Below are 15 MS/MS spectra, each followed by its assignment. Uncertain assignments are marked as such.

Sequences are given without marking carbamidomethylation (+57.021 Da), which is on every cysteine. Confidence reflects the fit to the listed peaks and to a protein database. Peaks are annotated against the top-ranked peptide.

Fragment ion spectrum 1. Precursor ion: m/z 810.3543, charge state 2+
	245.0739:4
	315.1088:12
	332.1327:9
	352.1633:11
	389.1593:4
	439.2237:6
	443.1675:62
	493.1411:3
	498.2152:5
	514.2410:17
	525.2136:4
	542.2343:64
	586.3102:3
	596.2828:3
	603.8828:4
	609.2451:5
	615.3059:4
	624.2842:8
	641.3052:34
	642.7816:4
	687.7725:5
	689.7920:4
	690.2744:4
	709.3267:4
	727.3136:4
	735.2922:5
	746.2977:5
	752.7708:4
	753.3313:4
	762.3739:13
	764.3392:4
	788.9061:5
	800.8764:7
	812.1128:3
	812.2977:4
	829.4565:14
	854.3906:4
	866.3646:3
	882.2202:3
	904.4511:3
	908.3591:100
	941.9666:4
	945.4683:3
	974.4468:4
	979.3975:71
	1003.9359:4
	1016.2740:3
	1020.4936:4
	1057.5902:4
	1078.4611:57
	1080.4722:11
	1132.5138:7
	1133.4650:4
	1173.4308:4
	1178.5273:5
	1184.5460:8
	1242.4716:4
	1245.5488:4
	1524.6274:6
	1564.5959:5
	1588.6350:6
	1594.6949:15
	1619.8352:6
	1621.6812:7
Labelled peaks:
m/z 609.2451: y(5)+
m/z 908.3591: y(8)+ +PSD
m/z 979.3975: y(9)+ +A
m/z 1078.4611: y(10)+ +V
m/z 315.1088: b(3)+ +[Delta:H(2)C(2)]-AGC
m/z 443.1675: b(4)+ +Q
m/z 542.2343: b(5)+ +V
m/z 641.3052: b(6)+ +V
m/z 525.2136: b(5)-NH3+
m/z 624.2842: b(6)-NH3+
m/z 514.2410: a(5)+
m/z 493.1411: int(DMMD)
Best candidate: [Delta:H(2)C(2)]-AGCQVVAPSDMMDGR (confidence 40%)

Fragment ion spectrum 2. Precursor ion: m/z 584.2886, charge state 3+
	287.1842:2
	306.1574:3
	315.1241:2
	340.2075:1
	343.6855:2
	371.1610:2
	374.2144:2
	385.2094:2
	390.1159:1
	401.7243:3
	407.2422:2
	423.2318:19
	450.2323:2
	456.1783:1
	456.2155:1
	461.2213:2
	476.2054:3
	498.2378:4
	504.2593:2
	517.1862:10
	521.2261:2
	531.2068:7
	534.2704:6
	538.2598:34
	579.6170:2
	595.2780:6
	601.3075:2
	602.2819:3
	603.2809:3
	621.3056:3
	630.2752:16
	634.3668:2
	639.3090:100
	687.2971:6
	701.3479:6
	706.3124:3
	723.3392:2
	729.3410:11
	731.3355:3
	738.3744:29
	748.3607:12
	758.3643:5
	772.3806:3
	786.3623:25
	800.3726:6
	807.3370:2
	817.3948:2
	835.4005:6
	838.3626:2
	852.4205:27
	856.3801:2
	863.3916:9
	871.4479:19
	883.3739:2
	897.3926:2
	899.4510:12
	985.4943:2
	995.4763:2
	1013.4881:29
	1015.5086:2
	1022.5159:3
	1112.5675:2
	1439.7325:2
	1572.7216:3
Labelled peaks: nothing assigned
Best candidate: no confident match

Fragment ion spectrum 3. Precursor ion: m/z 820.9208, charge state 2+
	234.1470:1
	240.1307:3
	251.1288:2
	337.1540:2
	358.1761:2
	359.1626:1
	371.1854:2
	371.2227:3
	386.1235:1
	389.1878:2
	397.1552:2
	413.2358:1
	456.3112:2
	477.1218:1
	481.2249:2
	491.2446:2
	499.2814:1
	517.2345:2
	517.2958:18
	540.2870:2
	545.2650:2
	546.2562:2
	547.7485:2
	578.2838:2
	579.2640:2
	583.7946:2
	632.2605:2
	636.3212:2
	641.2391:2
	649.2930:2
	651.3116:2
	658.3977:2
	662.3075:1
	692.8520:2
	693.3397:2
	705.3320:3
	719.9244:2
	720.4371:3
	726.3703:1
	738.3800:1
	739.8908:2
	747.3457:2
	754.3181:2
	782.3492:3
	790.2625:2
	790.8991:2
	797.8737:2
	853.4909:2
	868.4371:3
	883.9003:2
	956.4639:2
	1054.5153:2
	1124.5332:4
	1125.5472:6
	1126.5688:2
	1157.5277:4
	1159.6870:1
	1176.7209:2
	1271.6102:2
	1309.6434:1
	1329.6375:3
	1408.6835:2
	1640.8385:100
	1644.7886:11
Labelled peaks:
m/z 234.1470: y(2)+ +SK
m/z 517.2958: y(5)+ +PSV
m/z 868.4371: y(8)+ +TID[Cation:Na]
m/z 1157.5277: y(11)+ +DSS
m/z 579.2640: y(11)++
m/z 371.2227: b(4)+
m/z 1124.5332: b(11)+
m/z 499.2814: y(5)-H2O+
m/z 739.8908: y(14)-H2O++
m/z 240.1307: b(3)-H2O+
m/z 1640.8385: precursor+
Best candidate: GSLLIDSSTIDPSVSK with a sodium ion in place of a proton (+21.982 Da); the site is not settled (confidence 40%)

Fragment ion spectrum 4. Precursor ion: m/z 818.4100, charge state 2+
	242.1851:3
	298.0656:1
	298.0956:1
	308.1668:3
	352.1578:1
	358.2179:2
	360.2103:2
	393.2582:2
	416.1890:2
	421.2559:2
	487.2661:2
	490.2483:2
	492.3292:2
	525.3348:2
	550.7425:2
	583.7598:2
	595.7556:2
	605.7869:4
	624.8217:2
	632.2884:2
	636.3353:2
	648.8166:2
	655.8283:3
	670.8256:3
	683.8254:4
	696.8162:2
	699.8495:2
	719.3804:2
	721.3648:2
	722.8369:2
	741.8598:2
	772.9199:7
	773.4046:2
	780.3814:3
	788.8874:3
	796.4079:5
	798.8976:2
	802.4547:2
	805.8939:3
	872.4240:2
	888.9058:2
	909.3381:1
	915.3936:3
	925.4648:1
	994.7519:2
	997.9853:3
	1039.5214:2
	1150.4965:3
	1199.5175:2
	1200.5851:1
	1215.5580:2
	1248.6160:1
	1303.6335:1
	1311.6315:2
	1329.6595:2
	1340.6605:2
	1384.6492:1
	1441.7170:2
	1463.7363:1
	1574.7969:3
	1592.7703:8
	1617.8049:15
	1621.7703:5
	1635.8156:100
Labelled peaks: nothing assigned
Best candidate: no confident match

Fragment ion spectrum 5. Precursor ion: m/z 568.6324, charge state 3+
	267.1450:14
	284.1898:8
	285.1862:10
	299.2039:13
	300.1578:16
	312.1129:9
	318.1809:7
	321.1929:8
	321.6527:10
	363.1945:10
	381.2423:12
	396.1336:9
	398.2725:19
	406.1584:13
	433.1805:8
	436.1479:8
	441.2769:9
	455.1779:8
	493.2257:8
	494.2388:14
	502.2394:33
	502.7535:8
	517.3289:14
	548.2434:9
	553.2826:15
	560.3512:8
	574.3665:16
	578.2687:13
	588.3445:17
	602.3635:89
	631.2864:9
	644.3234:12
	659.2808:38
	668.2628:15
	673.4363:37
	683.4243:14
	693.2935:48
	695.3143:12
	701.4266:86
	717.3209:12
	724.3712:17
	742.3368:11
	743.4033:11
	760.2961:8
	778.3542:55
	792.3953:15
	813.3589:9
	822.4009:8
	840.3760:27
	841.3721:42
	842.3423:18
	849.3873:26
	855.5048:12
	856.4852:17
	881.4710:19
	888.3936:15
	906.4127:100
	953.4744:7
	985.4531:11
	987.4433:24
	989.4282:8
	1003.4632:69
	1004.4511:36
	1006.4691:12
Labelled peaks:
m/z 548.2434: y(5)+
m/z 631.2864: y(6)+ +T[Dehydrated]
m/z 778.3542: y(7)+ +F
m/z 849.3873: y(8)+ +A
m/z 906.4127: y(9)+ +G
m/z 1003.4632: y(10)+ +P
m/z 502.2394: y(10)++
m/z 398.2725: b(4)+
m/z 602.3635: b(6)+ +FG
m/z 701.4266: b(7)+ +V
m/z 855.5048: b(9)+ +PG
m/z 433.1805: y(4)-H2O+
m/z 888.3936: y(9)-H2O+
m/z 985.4531: y(10)-H2O+
m/z 493.2257: y(10)-H2O++
m/z 381.2423: b(4)-NH3+
m/z 683.4243: b(7)-H2O+
m/z 574.3665: a(6)+
m/z 673.4363: a(7)+
m/z 318.1809: int(LFG)
Best candidate: KGVLFGVPGAFT[Dehydrated]PGCSK (confidence 70%); else KGVLFGVPGAFTPGCS[Dehydrated]K (confidence 15%)
The doubt is over which residue is modified.
Source protein: Peroxiredoxin-5, mitochondrial (Prdx5, P99029) | Organism: Mus musculus

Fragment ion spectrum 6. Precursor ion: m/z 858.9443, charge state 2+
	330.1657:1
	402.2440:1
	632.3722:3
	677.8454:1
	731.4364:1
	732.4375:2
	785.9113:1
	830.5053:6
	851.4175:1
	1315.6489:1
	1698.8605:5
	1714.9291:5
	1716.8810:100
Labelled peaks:
m/z 632.3722: y(6)+
m/z 731.4364: y(7)+ +V
m/z 830.5053: y(8)+ +V
m/z 330.1657: b(3)+ +TVE
Best candidate: TVEEAEN[Deamidated]IVVTTGVVR (confidence 65%); else TVEEAENIVVTTGVVR as its M+1 isotope (confidence 15%)
The 1 Da shift has two readings: isotope or deamidation.

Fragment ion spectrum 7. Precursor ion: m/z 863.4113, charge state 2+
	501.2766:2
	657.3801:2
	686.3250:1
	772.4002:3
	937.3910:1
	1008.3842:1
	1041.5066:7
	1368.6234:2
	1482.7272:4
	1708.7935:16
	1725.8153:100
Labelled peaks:
m/z 501.2766: y(5)+
m/z 657.3801: y(6)+ +R
m/z 772.4002: y(7)+ +D
m/z 1041.5066: y(10)+ +GPD
m/z 1482.7272: y(14)+
m/z 937.3910: b(9)-NH3+
m/z 1725.8153: precursor+
Best candidate: QDLVNDGPDDRPAGTR (confidence 90%)
Calculated monoisotopic mass: 1724.8078 Da | Source protein: PDZ and LIM domain protein 3 (Pdlim3, O70209) | Organism: Mus musculus | Peptide ends: one end was not made by the enzyme

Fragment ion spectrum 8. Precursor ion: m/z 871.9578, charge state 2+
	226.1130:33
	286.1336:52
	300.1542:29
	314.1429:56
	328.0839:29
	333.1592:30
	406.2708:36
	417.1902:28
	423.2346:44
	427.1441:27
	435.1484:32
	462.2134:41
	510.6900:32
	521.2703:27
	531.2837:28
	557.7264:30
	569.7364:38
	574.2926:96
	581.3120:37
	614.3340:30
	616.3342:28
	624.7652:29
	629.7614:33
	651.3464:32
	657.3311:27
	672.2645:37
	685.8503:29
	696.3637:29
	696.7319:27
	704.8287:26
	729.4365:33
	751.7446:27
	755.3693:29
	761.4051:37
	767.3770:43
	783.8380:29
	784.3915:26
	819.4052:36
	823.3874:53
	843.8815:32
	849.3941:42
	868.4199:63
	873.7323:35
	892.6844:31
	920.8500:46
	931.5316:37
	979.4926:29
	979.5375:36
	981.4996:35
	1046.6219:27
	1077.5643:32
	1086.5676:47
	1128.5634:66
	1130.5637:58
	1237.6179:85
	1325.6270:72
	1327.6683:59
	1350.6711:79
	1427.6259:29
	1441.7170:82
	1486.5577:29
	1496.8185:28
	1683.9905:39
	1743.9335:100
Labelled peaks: nothing assigned
Best candidate: no reliable match

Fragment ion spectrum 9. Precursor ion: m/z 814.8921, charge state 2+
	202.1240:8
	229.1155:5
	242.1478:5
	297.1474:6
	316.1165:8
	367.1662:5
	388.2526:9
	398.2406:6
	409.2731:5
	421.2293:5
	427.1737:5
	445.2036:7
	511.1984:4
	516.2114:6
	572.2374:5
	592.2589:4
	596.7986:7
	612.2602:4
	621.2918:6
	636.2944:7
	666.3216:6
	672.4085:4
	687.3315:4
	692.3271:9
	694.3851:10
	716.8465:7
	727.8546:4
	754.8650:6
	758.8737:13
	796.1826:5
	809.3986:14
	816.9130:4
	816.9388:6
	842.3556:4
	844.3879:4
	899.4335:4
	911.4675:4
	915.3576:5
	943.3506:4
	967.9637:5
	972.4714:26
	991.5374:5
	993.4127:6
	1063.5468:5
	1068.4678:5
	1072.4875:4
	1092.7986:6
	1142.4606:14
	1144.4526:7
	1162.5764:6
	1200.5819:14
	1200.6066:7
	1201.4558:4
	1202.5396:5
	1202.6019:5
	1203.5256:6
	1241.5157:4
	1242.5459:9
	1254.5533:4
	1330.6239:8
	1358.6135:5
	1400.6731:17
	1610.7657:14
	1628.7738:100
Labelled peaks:
m/z 388.2526: y(3)+ +LQK
m/z 672.4085: y(6)+ +GQV
m/z 809.3986: y(7)+ +D[Cation:Na]
m/z 972.4714: y(8)+ +Y
m/z 1200.5819: y(10)+ +DL
m/z 1400.6731: y(12)+ +AE
m/z 229.1155: b(2)+ +DL
m/z 1142.4606: b(10)+
m/z 1241.5157: b(11)+ +V
m/z 692.3271: y(12)-NH3++
m/z 1628.7738: precursor+
m/z 398.2406: int(GQVL)
Best candidate: DLAEDLYDGQVLQK with a sodium ion in place of a proton (+21.982 Da); the site is not settled (confidence 90%)
Source protein: Alpha-parvin (Parva, Q9EPC1) | Organism: Mus musculus

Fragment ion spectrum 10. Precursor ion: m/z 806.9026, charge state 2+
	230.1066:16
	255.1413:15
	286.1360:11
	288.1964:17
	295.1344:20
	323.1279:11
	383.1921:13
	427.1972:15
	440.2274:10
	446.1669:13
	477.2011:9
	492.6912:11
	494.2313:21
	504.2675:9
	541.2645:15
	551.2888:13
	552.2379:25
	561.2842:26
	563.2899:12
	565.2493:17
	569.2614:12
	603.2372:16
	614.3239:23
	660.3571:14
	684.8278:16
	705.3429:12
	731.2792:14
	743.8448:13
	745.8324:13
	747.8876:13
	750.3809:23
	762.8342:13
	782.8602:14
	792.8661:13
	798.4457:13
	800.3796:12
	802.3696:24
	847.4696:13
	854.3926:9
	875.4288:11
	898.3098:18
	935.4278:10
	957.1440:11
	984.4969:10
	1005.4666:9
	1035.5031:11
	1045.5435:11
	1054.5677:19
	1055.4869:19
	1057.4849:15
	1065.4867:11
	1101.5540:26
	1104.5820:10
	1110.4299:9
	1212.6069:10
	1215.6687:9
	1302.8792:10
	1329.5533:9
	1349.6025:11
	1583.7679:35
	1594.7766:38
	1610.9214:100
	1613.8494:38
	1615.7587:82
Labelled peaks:
m/z 504.2675: y(4)+
m/z 561.2842: y(5)+ +G
m/z 660.3571: y(6)+ +V
m/z 1101.5540: y(11)+
m/z 551.2888: y(11)++
m/z 569.2614: b(7)+
m/z 854.3926: b(10)+ +PGM
m/z 1212.6069: y(12)-NH3+
m/z 494.2313: b(6)-H2O+
m/z 552.2379: b(7)-NH3+
m/z 705.3429: b(9)-H2O+
m/z 935.4278: b(11)-H2O+
m/z 1035.5031: b(12)-NH3+
Best candidate: GGPATQGPGMVVGDELK (confidence 90%)
Calculated monoisotopic mass: 1611.7927 Da | Source protein: Protein transport protein Sec23A (Sec23a, Q01405) | Organism: Mus musculus | Peptide ends: one end was not made by the enzyme

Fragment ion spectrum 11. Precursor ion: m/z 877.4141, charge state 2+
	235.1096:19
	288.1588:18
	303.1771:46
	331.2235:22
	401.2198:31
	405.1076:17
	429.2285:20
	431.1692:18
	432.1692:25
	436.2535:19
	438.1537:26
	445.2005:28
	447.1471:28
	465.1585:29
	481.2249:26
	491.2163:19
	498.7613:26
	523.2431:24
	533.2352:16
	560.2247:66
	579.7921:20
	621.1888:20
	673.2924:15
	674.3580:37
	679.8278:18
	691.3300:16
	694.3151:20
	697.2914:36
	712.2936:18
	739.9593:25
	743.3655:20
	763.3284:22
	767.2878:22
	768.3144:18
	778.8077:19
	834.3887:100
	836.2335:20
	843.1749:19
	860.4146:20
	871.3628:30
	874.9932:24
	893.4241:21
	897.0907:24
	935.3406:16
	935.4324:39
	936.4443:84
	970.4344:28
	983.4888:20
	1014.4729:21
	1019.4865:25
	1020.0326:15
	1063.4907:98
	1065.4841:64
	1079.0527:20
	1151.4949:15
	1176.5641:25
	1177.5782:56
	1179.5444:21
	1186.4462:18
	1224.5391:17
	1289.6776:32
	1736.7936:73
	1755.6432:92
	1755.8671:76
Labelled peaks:
m/z 303.1771: y(2)+ +QR
m/z 674.3580: y(6)+
m/z 834.3887: y(7)+ +C
m/z 935.4324: y(8)+ +T
m/z 1063.4907: y(9)+ +Q
m/z 1176.5641: y(10)+ +I
m/z 1289.6776: y(11)+ +I
m/z 465.1585: b(4)+
m/z 691.3300: b(6)+ +II
m/z 1224.5391: b(11)+
m/z 523.2431: y(9)-H2O++
m/z 579.7921: y(10)-H2O++
m/z 447.1471: b(4)-H2O+
m/z 560.2247: b(5)-H2O+
m/z 235.1096: a(2)+
Best candidate: DFN[Deamidated]SIIQTCSGNIQR (confidence 95%)
Calculated monoisotopic mass: 1752.8101 Da | Source protein: Syntaxin-12 (Stx12, Q9ER00) | Organism: Mus musculus

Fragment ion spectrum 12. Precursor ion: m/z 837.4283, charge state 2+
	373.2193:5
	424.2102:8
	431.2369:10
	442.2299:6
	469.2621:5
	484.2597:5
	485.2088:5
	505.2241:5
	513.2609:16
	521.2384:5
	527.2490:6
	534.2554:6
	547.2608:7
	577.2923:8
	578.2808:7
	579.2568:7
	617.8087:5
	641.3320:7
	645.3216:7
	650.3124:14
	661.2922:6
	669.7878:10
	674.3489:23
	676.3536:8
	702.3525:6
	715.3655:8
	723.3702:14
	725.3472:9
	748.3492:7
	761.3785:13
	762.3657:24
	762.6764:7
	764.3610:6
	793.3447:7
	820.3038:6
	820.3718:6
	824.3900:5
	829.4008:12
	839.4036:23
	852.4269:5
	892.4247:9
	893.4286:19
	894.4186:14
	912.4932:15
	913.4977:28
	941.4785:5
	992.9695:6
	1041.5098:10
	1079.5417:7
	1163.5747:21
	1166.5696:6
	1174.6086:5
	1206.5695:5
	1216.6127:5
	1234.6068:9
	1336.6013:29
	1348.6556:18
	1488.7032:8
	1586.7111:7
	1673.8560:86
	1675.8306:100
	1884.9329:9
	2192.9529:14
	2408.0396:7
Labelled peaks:
m/z 431.2369: y(4)+
m/z 645.3216: y(6)+ +VN[Deamidated]
m/z 702.3525: y(7)+ +G
m/z 912.4932: y(9)+ +PL
m/z 723.3702: y(13)++
m/z 505.2241: b(4)+
m/z 762.3657: b(6)+ +KE
m/z 641.3320: y(12)-NH3++
m/z 1673.8560: precursor+
Best candidate: IDFEKEPLGVN[Deamidated]AQGR (confidence 80%)

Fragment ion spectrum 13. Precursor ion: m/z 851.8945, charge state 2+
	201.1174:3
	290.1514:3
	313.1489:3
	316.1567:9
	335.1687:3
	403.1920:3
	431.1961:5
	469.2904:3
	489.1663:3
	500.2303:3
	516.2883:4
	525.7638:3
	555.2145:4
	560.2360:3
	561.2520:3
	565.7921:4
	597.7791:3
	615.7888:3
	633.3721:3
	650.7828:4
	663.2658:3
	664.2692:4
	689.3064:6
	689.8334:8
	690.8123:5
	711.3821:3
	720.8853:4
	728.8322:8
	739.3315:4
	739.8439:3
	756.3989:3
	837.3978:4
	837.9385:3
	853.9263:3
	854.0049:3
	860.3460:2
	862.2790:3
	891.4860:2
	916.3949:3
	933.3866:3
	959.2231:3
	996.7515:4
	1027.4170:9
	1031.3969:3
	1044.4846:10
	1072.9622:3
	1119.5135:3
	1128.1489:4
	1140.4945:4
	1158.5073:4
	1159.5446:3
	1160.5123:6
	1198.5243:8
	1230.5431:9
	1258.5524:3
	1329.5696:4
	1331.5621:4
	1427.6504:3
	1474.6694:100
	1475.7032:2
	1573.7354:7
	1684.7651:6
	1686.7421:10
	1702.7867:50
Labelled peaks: nothing assigned
Best candidate: no confident match

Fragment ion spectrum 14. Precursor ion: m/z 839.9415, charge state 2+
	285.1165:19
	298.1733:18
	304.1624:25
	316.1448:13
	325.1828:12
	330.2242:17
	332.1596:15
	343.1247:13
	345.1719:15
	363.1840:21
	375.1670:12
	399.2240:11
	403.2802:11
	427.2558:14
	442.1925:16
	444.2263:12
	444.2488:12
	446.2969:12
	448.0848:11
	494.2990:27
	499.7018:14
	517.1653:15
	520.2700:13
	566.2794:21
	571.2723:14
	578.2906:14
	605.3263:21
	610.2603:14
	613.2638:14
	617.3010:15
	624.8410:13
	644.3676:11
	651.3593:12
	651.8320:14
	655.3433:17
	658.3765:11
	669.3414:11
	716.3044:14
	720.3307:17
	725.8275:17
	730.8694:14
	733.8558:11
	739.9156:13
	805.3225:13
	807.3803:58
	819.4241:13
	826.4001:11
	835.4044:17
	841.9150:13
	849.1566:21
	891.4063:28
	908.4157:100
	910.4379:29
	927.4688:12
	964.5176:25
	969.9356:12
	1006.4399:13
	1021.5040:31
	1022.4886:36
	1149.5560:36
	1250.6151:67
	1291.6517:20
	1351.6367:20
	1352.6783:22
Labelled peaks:
m/z 363.1840: y(3)+ +SEK
m/z 720.3307: y(6)+ +DEL
m/z 807.3803: y(7)+ +S
m/z 908.4157: y(8)+ +T
m/z 1021.5040: y(9)+ +L
m/z 1149.5560: y(10)+ +Q
m/z 1250.6151: y(11)+ +T
m/z 1351.6367: y(12)+ +T
m/z 658.3765: b(6)+
m/z 345.1719: y(3)-H2O+
m/z 891.4063: y(8)-NH3+
m/z 566.2794: y(10)-H2O++
m/z 617.3010: y(11)-NH3++
Best candidate: TILTTQLTSDELSEK (confidence 99%)
Calculated monoisotopic mass: 1677.8673 Da | Source protein: Metaxin-2 (Mtx2, O88441) | Organism: Mus musculus | Peptide ends: one end was not made by the enzyme

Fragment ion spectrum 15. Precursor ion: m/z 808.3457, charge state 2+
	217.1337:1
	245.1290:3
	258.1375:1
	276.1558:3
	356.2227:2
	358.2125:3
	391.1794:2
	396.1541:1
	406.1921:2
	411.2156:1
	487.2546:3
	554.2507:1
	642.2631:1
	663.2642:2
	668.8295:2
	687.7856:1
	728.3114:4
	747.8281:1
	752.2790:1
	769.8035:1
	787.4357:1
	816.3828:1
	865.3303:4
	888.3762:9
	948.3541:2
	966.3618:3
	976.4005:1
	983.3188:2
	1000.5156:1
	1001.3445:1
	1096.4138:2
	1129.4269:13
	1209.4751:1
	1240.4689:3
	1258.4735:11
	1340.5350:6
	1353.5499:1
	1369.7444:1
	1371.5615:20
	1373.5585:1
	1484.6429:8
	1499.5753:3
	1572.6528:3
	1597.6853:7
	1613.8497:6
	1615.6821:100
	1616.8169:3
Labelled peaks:
m/z 276.1558: y(2)+ +EK
m/z 391.1794: y(3)+ +D
m/z 554.2507: y(4)+ +Y
m/z 728.3114: y(6)+ +SS
m/z 865.3303: y(7)+ +D[Cation:Na]
m/z 966.3618: y(8)+ +T
m/z 1129.4269: y(9)+ +Y
m/z 1258.4735: y(10)+ +E
m/z 1371.5615: y(11)+ +L
m/z 1484.6429: y(12)+ +L
m/z 245.1290: b(2)+ +ML
m/z 358.2125: b(3)+ +L
m/z 487.2546: b(4)+ +E
m/z 888.3762: b(7)+ +YTD[Cation:Na]
m/z 1340.5350: b(11)+
m/z 948.3541: y(8)-H2O+
m/z 1240.4689: y(10)-H2O+
m/z 1353.5499: y(11)-H2O+
m/z 217.1337: a(2)+
m/z 1615.6821: precursor+
Best candidate: MLLEYTDSSYDEK with a sodium ion in place of a proton (+21.982 Da) (unlocalised) (confidence 90%)
Source protein: Glutathione S-transferase Mu 1 (Gstm1, P10649) | Organism: Mus musculus

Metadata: Taxonomy: Mus musculus. enzyme=trypsin. Acquisition was done on timsTOF Pro. Where isotope peaks gave a fragment's charge, it was converted to its singly charged m/z.